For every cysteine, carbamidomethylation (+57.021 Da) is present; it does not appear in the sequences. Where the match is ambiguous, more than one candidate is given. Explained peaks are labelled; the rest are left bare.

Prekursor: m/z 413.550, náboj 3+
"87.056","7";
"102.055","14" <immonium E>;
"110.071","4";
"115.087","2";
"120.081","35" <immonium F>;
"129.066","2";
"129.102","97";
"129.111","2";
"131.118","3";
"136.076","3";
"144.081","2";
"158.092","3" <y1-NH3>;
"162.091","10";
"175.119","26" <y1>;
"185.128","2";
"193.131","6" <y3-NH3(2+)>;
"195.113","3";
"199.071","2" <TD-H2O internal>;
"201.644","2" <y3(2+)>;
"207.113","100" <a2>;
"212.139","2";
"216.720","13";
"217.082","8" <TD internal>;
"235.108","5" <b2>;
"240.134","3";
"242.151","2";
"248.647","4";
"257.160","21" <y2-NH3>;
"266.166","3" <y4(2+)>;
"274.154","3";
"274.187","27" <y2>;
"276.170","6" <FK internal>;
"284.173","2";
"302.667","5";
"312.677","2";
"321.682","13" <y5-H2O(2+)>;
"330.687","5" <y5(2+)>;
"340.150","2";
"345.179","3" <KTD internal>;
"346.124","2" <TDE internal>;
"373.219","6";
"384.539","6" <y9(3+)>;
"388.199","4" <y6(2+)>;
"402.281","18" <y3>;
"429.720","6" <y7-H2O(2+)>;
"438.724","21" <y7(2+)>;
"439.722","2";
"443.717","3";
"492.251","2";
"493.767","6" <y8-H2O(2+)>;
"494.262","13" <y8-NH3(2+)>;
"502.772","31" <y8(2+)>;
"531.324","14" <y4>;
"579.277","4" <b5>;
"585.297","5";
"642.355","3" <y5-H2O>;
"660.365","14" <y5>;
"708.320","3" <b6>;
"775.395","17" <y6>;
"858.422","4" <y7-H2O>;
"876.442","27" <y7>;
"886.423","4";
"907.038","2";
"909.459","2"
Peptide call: SFKTDEEKVR [secure]
Modifications: none
Calculated monoisotopic mass: 1237.6303 Da
Explained intensity: 70%
Backbone bonds with an ion: 9 of 9
Source protein: Ubiquitin protein ligase BRE1 (EmuJ_000836300, A0A068YBV6)
Taxon: Echinococcus multilocularis
Neutral mass: 1237.628 Da
Order not shown by the fragments: none

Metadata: organism=Echinococcus multilocularis. Conditions of this sample: material: metacestode vesicle tissue; method: nanoLC C18, Q Exactive, data-dependent label-free. Protease: trypsin. How were the ions fragmented? By HCD.